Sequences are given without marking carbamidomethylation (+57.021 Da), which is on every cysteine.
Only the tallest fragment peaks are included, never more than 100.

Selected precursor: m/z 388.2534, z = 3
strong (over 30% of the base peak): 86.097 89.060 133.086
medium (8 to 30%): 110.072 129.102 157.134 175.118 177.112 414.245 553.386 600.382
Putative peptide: VALRLPVPAAR
Reliability: very likely
Other contenders: none
Modified residues: none
Formula: C53H95N17O12
Theoretical neutral mass: 1161.7346 Da
Explained intensity: 48%
Neutral mass: 1161.738 Da
Residues whose order the peaks leave open: V1-L5, P6-V7, P8-A10
Fragment assignments: immonium L/I 86.097, y1 175.118, y4 414.245, b5 553.386

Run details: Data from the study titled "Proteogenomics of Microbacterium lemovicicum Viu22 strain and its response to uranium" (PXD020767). Sample source (organism): Microbacterium sp. LEw-1055. Sample conditions: strain: Viu22. For digestion, trypsin was used. The data come from Q Exactive HF.